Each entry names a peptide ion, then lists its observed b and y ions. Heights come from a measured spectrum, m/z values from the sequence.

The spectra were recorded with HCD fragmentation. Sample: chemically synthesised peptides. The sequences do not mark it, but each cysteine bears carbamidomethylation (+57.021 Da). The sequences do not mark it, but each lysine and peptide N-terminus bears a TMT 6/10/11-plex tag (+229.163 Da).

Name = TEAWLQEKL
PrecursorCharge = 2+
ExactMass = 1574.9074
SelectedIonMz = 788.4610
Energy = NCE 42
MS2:
    [331.2179] 360 <b1>
    [460.2605] 970 <b2>
    [489.3598] 410 <y2>
    [531.2976] 1000 <b3>
    [618.4024] 250 <y3>
    [717.3769] 660 <b4>
    [722.9136] 50 <b8++>
    [746.4610] 340 <y4>
    [830.4610] 340 <b5>
    [859.5450] 210 <y5>
    [958.5195] 190 <b6>
    [1045.6244] 100 <y6>
    [1087.5621] 120 <b7>
    [1116.6615] 80 <y7>
    [1245.7041] 50 <y8>

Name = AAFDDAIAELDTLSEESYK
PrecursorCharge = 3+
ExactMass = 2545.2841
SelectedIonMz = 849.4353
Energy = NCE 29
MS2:
    [301.2073] 80 <b1>
    [372.2444] 20 <b2>
    [376.2757] 620 <y1>
    [539.3391] 400 <y2>
    [626.3711] 510 <y3>
    [634.3398] 50 <b4>
    [749.3668] 160 <b5>
    [755.4137] 540 <y4>
    [820.4039] 730 <b6>
    [884.4563] 370 <y5>
    [933.4879] 820 <b7>
    [971.4883] 1000 <y6>
    [1004.5250] 390 <b8>
    [1084.5724] 160 <y7>
    [1133.5676] 580 <b9>
    [1185.6200] 130 <y8>
    [1246.6517] 130 <b10>
    [1300.6470] 170 <y9>
    [1361.6786] 140 <b11>
    [1413.7311] 40 <y10>
    [1462.7263] 40 <b12>

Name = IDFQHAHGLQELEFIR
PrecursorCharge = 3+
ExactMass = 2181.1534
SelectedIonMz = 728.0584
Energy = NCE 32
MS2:
    [175.1190] 260 <y1>
    [288.2030] 70 <y2>
    [339.2027] 20 <y5++>
    [343.2543] 110 <b1>
    [435.2714] 140 <y3>
    [435.7372] 600 <b5++>
    [458.2812] 260 <b2>
    [471.2558] 350 <b6++>
    [539.7852] 290 <b7++>
    [564.3140] 70 <y4>
    [568.2960] 340 <b8++>
    [605.3496] 120 <b3>
    [621.3355] 800 <y10++>
    [624.8380] 180 <b9++>
    [656.8541] 170 <y11++>
    [677.3981] 170 <y5>
    [688.8672] 160 <b10++>
    [725.3835] 130 <y12++>
    [733.4082] 730 <b4>
    [753.3885] 200 <b11++>
    [806.4407] 170 <y6>
    [809.9306] 70 <b12++>
    [862.9470] 140 <y14++>
    [870.4671] 420 <b5>
    [874.4519] 240 <b13++>
    [920.4604] 50 <y15++>
    [934.4993] 320 <y7>
    [941.5042] 490 <b6>
    [947.9861] 120 <b14++>
    [1004.5281] 80 <b15++>
    [1047.5834] 200 <y8>
    [1078.5631] 30 <b7>
    [1104.6047] 1000 <y9>
    [1241.6637] 400 <y10>
    [1312.7008] 130 <y11>
    [1449.7598] 20 <y12>

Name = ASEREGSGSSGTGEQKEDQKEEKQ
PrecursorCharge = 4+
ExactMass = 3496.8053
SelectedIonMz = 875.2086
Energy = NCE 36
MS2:
    [301.2073] 80 <b1>
    [337.1952] 60 <b4++>
    [388.2393] 30 <b2>
    [401.7165] 50 <b5++>
    [504.3343] 230 <y2>
    [517.2819] 120 <b3>
    [560.3423] 100 <y5++>
    [617.7967] 50 <b11++>
    [624.3716] 1000 <y6++>
    [633.3769] 170 <y3>
    [659.7122] 40 <y10+++>
    [668.3206] 60 <b12++>
    [673.3831] 60 <b4>
    [681.8851] 160 <y7++>
    [712.6905] 100 <b17+++>
    [721.7335] 60 <y12+++>
    [746.4064] 90 <y8++>
    [751.0328] 520 <b18+++>
    [755.4161] 40 <y13+++>
    [761.3525] 170 <b14++>
    [762.4195] 110 <y4>
    [774.4232] 60 <y14+++>
    [802.4257] 70 <b5>
    [803.4339] 50 <y15+++>
    [825.3818] 70 <b15++>
    [899.4696] 50 <y19+++>
    [912.8050] 80 <b20+++>
    [925.0353] 60 <y9++>
    [946.4791] 120 <b7>
    [955.8192] 130 <b21+++>
    [989.0646] 80 <y10++>
    [994.5175] 80 <y21+++>
    [998.8334] 90 <b22+++>
    [1004.0108] 50 <b16++>
    [1066.5424] 120 <y23+++>
    [1068.5321] 110 <b17++>
    [1126.0455] 600 <b18++>
    [1247.7360] 140 <y6>
    [1521.6979] 70 <b14>

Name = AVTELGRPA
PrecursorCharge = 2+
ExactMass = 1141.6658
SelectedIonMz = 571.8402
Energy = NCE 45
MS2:
    [187.1077] 1000 <y2>
    [301.2073] 690 <b1>
    [343.2088] 50 <y3>
    [400.2303] 70 <y4>
    [400.2757] 430 <b2>
    [478.7899] 130 <b7++>
    [501.3234] 330 <b3>
    [513.3143] 260 <y5>
    [630.3660] 890 <b4>
    [642.3569] 50 <y6>
    [743.4501] 220 <b5>
    [800.4716] 160 <b6>
    [842.4730] 120 <y8>

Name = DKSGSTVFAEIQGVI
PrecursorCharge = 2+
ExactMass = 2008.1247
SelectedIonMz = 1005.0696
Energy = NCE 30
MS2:
    [132.1019] 10 <y1>
    [231.1703] 10 <y2>
    [345.1971] 40 <b1>
    [416.2504] 50 <y4>
    [529.3344] 10 <y5>
    [567.3320] 100 <b7++>
    [640.8661] 130 <b8++>
    [676.3847] 200 <b9++>
    [740.9060] 1000 <b10++>
    [797.4481] 510 <b11++>
    [861.4774] 570 <b12++>
    [889.9881] 740 <b13++>
    [933.5406] 10 <b5>
    [939.5223] 430 <b14++>
    [1034.5883] 20 <b6>
    [1133.6566] 60 <b7>
    [1280.7251] 40 <b8>
    [1351.7622] 40 <b9>
    [1480.8048] 80 <b10>
    [1593.8888] 60 <b11>